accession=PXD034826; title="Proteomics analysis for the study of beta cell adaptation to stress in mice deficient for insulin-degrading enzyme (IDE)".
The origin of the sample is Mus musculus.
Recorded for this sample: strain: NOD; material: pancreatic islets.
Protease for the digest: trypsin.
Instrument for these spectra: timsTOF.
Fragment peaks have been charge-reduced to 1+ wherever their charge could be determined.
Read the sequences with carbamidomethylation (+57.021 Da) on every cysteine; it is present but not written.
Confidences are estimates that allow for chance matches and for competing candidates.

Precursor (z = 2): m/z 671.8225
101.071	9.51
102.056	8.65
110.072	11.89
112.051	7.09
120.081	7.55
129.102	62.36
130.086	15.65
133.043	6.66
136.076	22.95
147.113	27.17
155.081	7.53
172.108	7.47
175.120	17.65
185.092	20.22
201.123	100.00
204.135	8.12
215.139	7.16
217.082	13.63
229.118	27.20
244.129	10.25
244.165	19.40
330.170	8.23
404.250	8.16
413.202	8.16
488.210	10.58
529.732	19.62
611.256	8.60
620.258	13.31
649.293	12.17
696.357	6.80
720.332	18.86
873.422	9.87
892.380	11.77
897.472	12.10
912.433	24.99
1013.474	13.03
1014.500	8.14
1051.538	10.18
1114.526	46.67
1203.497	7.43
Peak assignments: 147.11 y1, 404.25 y3, 696.36 y5, 413.20 y6++, 912.43 y7, 1013.47 y8, 1114.53 y9, 229.12 b2, 330.17 b3, 129.10 y1-H2O, 130.09 y1-NH3, 201.12 a2, 215.14 internal IT, 217.08 internal SE, 102.06 imm. E, 136.08 imm. Y
Likeliest peptide: DITTSEYEKEK - high
Elemental formula: C57H91N13O24; Intensity explained: 59%; Cleavages seen: 7 of 10; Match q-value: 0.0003; Organism: Mus musculus; Specificity: one end was not made by the enzyme